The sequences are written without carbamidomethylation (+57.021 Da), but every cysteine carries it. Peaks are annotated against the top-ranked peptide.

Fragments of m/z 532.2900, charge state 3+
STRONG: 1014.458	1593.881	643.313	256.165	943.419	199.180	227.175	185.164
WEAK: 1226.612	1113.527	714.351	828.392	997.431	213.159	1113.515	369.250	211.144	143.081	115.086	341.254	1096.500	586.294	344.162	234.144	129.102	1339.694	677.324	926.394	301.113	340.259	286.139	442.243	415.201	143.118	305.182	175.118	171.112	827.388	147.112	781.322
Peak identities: [(115.086, "a(2)+"), (129.102, "y(1)-H2O+"), (143.081, "b(2)+"), (143.118, "internal-VA-CO"), (147.112, "y(1)+"), (171.112, "internal-VA"), (185.164, "internal-LV-CO"), (199.180, "internal-LI-CO"), (213.159, "internal-LV"), (227.175, "internal-LI"), (234.144, "y(2)+"), (256.165, "b(3)+"), (286.139, "internal-VAD"), (301.113, "internal-ADN"), (305.182, "y(3)+"), (340.259, "internal-LIL"), (341.254, "a(4)+"), (369.250, "b(4)+"), (442.243, "y(4)+"), (586.294, "y(6)+"), (643.313, "y(7)+"), (714.351, "y(8)+"), (828.392, "y(9)+"), (926.394, "y(10)-NH3+"), (943.419, "y(10)+"), (997.431, "y(11)-NH3+"), (1014.458, "y(11)+"), (1096.500, "y(12)-NH3+"), (1113.527, "y(12)+"), (1226.612, "y(13)+"), (1339.694, "y(14)+")]
ID: AALILVADNAGGSHASK [0.99]
Modifications: none | Elemental formula: C68H115N21O23 | Calculated mass: 1593.8475 Da | Cleavages seen: 14 of 16 | Neutral mass: 1593.848 Da | Stretches of unproven order: G12-S13

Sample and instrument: The peptides result from digestion with trypsin. The measurements were made on Orbitrap Fusion Lumos.